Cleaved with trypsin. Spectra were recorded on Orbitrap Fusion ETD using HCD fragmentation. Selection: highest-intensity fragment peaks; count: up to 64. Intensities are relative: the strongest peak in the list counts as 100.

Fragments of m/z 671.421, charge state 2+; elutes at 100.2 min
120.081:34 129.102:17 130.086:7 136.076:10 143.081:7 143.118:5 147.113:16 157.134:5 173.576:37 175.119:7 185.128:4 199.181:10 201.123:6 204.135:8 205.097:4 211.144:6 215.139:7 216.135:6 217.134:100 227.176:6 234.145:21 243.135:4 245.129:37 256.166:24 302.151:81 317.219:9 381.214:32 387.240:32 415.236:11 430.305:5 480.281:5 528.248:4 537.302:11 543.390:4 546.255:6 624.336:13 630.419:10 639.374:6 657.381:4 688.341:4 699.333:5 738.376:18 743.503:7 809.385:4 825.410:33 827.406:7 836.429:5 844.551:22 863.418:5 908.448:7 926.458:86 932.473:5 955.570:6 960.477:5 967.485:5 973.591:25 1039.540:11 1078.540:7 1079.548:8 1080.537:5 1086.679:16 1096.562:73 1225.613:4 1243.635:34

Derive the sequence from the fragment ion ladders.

The precursor ion (m/z 671.421, charge 2+) has a neutral mass of 1340.827 Da.

y ions, from the C-terminus, starting at water plus a proton (19.018):
y1 147.113: +128.095 = K
y2 204.135: +57.022 = G
y3 317.219: +113.084 = L/I
y4 430.305: +113.086 = L/I
y5 543.390: +113.085 = L/I
y6 630.419: +87.029 = S
y7 743.503: +113.084 = L/I
y8 844.551: +101.048 = T
y9 973.591: +129.040 = E
y10 1086.679: +113.088 = L/I
What is left from the last y ion to MH+: 255.16 = a gap consistent with R + V

b ions read from the N-terminal end; the starting point is a proton (1.007):
b2 143.081: +142.074 = a mass that would fit A + A
b3 256.166: +113.085 = L/I

These singly charged ions give only part of the sequence: (142.074 Da)LLETLSLLLGK. L stands for leucine or isoleucine, which have the same mass.

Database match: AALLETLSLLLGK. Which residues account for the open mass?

The gap of 142.074 is AA, calculated 142.074.
The peptide's calculated mass is 1340.828 Da.

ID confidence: 99%
Assigned peaks: 129.102 = y1-H2O, 130.086 = y1-NH3, 143.081 = b2, 147.113 = y1, 204.135 = y2, 256.166 = b3, 317.219 = y3, 430.305 = y4, 480.281 = b5-H2O, 543.390 = y5, 630.419 = y6, 743.503 = y7, 844.551 = y8, 973.591 = y9, 1086.679 = y10